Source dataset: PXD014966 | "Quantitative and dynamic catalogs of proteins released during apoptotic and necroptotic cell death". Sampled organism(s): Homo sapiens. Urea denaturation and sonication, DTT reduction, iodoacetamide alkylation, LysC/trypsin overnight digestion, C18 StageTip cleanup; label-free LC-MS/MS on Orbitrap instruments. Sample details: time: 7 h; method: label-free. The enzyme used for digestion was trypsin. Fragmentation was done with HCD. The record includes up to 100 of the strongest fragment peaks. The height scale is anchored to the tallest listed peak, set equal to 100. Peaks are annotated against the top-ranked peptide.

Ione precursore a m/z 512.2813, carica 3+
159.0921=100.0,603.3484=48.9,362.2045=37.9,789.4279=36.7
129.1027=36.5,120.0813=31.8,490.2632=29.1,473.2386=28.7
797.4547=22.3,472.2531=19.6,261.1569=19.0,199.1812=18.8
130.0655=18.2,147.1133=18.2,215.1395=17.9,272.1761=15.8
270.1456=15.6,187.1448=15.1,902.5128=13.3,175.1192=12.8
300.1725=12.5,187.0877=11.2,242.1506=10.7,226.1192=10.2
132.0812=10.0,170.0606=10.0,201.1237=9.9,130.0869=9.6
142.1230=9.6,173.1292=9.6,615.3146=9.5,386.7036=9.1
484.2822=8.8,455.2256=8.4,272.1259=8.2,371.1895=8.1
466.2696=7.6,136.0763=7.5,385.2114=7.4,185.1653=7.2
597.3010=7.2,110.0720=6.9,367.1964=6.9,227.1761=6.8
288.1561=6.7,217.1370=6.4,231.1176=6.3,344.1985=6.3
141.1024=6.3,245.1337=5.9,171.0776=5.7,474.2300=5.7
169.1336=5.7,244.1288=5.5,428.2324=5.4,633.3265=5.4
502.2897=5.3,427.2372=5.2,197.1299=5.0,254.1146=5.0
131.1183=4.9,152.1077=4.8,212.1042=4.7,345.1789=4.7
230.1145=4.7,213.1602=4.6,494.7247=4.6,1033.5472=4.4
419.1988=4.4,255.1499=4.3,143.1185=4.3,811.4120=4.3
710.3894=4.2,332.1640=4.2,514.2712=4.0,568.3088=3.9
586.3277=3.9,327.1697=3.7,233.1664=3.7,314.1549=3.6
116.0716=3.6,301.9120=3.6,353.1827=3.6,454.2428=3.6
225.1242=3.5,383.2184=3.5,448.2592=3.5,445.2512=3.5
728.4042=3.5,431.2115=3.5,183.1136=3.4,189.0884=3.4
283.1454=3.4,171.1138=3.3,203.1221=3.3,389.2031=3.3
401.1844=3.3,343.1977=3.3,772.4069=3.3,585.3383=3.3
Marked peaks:
147.1133 y1 +K
261.1569 y2 +N
362.2045 y3 +T
490.2632 y4 +Q
603.3484 y5 +L
789.4279 y6 +W
902.5128 y7 +L
1033.5472 y8 +M
215.1395 b2 +LT
502.2897 b5 +STV
633.3265 b6 +M
129.1027 y1-H2O
130.0869 y1-NH3
244.1288 y2-NH3
345.1789 y3-NH3
472.2531 y4-H2O
473.2386 y4-NH3
585.3383 y5-H2O
772.4069 y6-NH3
386.7036 y6-NH3^2
197.1299 b2-H2O
385.2114 b4-H2O
484.2822 b5-H2O
615.3146 b6-H2O
728.4042 b7-H2O
187.1448 a2
171.0776 internal TS-H2O
173.1292 internal TV-CO
183.1136 internal TV-H2O
189.0884 internal TS
201.1237 internal TV
203.1221 internal VM-CO
212.1042 internal QT-H2O
217.1370 internal ML-CO
230.1145 internal QT
231.1176 internal VM
242.1506 internal LQ
245.1337 internal ML
270.1456 internal STV-H2O
272.1761 internal LW-CO
288.1561 internal STV
300.1725 internal LW
314.1549 internal TVM-H2O
332.1640 internal TVM
343.1977 internal LQT
344.1985 internal VML
389.2031 internal TSTV
419.1988 internal STVM
428.2324 internal WLQ
431.2115 internal MLW
445.2512 internal TVML
159.0921 imm. W
Call: LTSTVMLWLQTNK
Assignment confidence: 0.99
Alternative assignments: n/a
Mods: none; Formula: C69H115N17O20S; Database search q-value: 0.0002; Protein's organism: Homo sapiens; Measured neutral mass: 1533.822 Da; Residues the ladder does not order: L1-T2, S3-V5